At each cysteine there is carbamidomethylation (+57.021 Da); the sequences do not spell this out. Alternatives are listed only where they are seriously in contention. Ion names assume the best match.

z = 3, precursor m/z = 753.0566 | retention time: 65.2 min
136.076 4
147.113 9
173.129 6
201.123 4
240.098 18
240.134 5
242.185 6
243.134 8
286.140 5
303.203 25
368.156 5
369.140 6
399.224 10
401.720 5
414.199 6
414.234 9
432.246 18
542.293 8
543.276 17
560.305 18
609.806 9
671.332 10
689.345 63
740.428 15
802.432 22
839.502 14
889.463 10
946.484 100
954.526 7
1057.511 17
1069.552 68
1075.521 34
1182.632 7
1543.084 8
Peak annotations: y1 (147.11), y2 (303.20), y3 (432.25), y4 (560.31), y5 (689.35), y6 (802.43), y6++ (401.72), y7 (889.46), y8 (946.48), y9 (1075.52), b2 (242.19), b6 (740.43), b7 (839.50), b8 (954.53), b9 (1069.55), b10 (1182.63), y3-H2O (414.23), y4-H2O (542.29), y4-NH3 (543.28), y5-H2O (671.33), y9-H2O (1057.51), int(SL-CO) (173.13), int(SL) (201.12), int(LE) (243.13), int(EK(+27.99)) (286.14), int(QEK(+27.99)) (414.20)
ID: IKLEQQVDDLEGSLEQEK(+27.99)K
How sure: 90%
Chemical formula: C96H161N25O37 | Precursor error: -0.2 ppm | Backbone bonds with an ion: 14 of 18 | Residues whose order the peaks leave open: I1-K2, L3-Q6

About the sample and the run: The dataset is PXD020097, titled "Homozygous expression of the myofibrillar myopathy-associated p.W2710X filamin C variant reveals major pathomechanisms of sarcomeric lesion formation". Taxon: Mus musculus. Recorded for this sample: material: soleus muscle fiber sarcoplasm, laser-microdissected; extract: tryptic digest. Digestion protease: trypsin. The spectra were recorded on Q Exactive.